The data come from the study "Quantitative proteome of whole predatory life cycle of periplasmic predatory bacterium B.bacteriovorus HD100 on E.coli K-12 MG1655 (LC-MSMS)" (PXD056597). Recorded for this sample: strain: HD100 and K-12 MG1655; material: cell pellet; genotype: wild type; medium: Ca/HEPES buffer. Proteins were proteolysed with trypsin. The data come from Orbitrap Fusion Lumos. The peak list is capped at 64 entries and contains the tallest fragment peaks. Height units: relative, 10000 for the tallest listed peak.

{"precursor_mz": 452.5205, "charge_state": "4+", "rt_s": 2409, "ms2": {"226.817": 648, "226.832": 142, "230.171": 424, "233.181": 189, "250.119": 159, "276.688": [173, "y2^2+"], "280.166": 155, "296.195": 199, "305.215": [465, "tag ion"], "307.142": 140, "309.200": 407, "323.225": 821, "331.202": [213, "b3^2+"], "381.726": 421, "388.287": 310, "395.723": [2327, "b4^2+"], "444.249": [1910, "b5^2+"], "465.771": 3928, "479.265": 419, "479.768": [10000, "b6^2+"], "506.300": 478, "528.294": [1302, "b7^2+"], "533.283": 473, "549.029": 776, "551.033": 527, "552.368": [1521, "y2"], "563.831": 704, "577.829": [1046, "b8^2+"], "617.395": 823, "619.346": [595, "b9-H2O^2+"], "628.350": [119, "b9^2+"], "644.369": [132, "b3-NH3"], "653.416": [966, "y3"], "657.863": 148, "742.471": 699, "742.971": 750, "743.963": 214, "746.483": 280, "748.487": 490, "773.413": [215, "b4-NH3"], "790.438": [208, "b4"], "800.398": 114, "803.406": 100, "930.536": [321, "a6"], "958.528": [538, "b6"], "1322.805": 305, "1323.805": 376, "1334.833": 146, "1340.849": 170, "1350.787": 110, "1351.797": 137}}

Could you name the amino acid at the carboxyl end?
Lysine [K].

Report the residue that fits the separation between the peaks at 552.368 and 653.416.
Delta = 101.048; match: threonine (T) (residue mass 101.048).

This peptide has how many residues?
It contains 11 residues.

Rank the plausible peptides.
1. [TMTpro]-RAEEPAPVTTK[TMTpro], probability 99%